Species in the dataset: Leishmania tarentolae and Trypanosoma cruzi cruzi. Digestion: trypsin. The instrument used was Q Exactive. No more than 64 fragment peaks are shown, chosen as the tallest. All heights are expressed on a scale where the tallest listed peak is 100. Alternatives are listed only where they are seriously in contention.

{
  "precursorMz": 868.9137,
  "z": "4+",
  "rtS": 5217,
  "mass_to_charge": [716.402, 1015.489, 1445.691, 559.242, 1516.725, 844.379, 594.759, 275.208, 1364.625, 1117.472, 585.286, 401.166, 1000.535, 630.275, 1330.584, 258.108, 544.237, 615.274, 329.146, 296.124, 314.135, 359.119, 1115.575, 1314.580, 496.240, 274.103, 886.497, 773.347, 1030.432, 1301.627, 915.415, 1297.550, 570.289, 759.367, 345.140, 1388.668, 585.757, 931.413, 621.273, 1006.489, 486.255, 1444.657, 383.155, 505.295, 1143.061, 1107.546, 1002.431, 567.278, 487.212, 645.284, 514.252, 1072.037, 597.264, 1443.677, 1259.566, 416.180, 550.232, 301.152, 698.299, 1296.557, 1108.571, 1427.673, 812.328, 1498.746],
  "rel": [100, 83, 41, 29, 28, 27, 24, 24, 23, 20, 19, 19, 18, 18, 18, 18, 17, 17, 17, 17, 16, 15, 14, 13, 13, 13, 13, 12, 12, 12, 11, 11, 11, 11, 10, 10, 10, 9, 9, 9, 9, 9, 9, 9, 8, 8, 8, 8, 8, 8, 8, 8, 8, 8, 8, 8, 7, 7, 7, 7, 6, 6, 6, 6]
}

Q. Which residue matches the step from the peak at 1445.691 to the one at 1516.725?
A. The peaks are 71.034 apart, matching alanine (A) with residue mass 71.037.

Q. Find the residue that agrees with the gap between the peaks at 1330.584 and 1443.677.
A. The gap is 113.093, which matches leucine or isoleucine (L/I), residue mass 113.084.

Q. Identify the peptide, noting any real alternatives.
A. AN[+0.9840]GDGKATGASADAAALPSESLAGSGEDNGLPNTEKK - high, 95%

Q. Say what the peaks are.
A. 275.208 (y2) | 505.295 (y4) | 716.402 (y6) | 886.497 (y8) | 1000.535 (y9) | 1115.575 (y10) | 1301.627 (y12) | 1388.668 (y13) | 1445.691 (y14) | 1516.725 (y15) | 1015.489 (y20^2+) | 1072.037 (y21^2+) | 1107.546 (y22^2+) | 1143.061 (y23^2+) | 359.119 (b4) | 544.237 (b6) | 615.274 (b7) | 773.347 (b9) | 844.379 (b10) | 931.413 (b11) | 1117.472 (b13) | 559.242 (b13^2+) | 594.759 (b14^2+) | 1259.566 (b15) | 630.275 (b15^2+) | 1330.584 (b16) | 1443.677 (b17) | 1427.673 (b32^2+) | 1006.489 (y20-18^2+) | 597.264 (b7-18) | 698.299 (b8-18) | 550.232 (b13-18^2+) | 585.757 (b14-18^2+) | 621.273 (b15-18^2+) | 258.108 (int. ADA) | 274.103 (int. SAD) | 296.124 (int. PSE-18) | 301.152 (int. DGK) | 314.135 (int. PSE) | 329.146 (int. ADAA) | 345.140 (int. NTE) | 401.166 (int. PSES) | 514.252 (int. PSESL) | 570.289 (int. PNTEK) | 585.286 (int. PSESLA)

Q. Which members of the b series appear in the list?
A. b4, b6, b7, b9, b10, b11, b13, b14, b15, b16, b17 and b32.

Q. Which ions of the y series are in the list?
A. y2, y4, y6, y8, y9, y10, y12, y13, y14, y15, y20, y21, y22 and y23.

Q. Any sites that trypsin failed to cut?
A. Uncut after K6 and K36; total 2.

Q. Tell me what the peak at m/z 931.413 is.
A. You are looking at b11 at m/z 931.413, which corresponds to the first 11 residues (ANGDGKATGAS), charge 1+.